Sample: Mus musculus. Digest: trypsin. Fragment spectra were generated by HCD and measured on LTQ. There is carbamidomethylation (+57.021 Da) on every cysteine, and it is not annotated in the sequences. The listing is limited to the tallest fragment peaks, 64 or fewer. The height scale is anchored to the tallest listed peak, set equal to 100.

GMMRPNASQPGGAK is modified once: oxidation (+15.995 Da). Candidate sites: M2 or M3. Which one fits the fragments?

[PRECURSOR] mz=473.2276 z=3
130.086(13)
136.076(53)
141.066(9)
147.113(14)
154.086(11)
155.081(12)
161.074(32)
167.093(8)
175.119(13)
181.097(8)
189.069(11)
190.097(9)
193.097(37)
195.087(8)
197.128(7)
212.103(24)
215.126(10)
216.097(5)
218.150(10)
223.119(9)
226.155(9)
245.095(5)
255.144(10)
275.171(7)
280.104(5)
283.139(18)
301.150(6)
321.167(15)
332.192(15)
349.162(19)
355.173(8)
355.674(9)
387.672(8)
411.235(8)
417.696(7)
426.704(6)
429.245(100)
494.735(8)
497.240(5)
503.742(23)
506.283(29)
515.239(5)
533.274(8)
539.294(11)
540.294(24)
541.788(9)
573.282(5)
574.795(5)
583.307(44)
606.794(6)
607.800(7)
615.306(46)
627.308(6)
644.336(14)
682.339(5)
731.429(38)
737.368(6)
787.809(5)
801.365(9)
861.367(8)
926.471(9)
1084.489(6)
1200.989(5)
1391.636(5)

Site assignment: M3 (GMM[+15.9949]RPNASQPGGAK). Placement on M3 fits b2+ at 189.069 and y12++ at 615.306; placement on M2 does not.

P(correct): 98%
Peak labels: 130.086 -> y1-NH3+, 147.113 -> y1+, 161.074 -> a2+, 189.069 -> b2+, 212.103 -> int. PGG, 215.126 -> y5++, 218.150 -> y2+, 275.171 -> y3+, 283.139 -> int. PNA, 332.192 -> y4+, 387.672 -> b7++, 429.245 -> y5+, 515.239 -> int. M[+15.9949]RPN, 533.274 -> y11-NH3++, 541.788 -> y11++, 583.307 -> y12-CH4SO++, 606.794 -> y12-NH3++, 615.306 -> y12++, 627.308 -> y7-NH3+, 644.336 -> y7+, 861.367 -> b8+, 926.471 -> y10+